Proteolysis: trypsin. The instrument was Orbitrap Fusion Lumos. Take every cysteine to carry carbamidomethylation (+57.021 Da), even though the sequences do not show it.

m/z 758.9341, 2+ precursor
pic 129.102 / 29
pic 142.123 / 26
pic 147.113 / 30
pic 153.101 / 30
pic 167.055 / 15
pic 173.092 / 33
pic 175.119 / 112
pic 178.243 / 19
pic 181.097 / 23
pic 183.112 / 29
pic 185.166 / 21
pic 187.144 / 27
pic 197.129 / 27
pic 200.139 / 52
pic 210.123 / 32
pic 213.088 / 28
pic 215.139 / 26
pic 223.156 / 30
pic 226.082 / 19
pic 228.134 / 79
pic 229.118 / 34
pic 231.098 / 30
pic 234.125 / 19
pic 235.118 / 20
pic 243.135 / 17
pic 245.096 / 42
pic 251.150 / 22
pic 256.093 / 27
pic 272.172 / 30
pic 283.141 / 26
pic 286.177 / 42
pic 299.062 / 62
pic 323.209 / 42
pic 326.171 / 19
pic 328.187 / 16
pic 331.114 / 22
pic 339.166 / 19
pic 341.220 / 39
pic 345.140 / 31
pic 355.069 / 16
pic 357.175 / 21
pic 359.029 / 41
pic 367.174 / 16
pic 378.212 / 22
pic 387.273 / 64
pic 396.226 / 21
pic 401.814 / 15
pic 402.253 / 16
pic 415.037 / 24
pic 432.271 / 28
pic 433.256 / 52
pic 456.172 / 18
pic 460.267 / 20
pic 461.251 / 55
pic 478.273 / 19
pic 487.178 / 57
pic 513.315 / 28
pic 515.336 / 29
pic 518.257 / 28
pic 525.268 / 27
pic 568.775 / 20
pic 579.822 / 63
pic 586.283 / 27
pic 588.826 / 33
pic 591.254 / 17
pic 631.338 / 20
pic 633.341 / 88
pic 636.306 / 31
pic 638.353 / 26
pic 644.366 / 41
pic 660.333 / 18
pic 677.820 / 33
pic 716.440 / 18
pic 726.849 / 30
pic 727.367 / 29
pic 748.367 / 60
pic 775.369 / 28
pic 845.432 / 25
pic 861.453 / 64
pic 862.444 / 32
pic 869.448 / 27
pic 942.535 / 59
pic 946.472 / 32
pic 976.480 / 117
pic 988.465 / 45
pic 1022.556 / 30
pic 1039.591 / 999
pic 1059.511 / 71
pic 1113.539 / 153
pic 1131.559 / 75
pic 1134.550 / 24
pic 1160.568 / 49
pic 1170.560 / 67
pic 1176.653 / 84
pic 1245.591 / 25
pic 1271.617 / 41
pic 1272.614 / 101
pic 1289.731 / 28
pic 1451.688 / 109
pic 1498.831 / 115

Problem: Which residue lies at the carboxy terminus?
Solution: Residue: arginine (R).

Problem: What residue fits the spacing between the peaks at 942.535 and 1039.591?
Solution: Difference 97.056, in line with proline (P) (residue mass 97.053).

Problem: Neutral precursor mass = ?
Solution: 1515.854 Da, which is the difference m/z − 1.00728 multiplied by 2.

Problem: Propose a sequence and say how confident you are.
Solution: QVIHPGQIEIVQR
Match confidence: very high

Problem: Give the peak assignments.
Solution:
175.119  y1
200.139  a2
210.123  b2-H2O
228.134  b2
283.141  PGQ internal
323.209  b3-H2O
341.220  b3
396.226  PGQI internal
402.253  y3
460.267  b4-H2O
461.251  b4-NH3
478.273  b4
515.336  y4
525.268  PGQIE internal
579.822  y10-H2O²⁺
588.826  y10²⁺
638.353  PGQIEI internal
644.366  y5
942.535  y8
1022.556  y9-NH3
1039.591  y9
1176.653  y10
1289.731  y11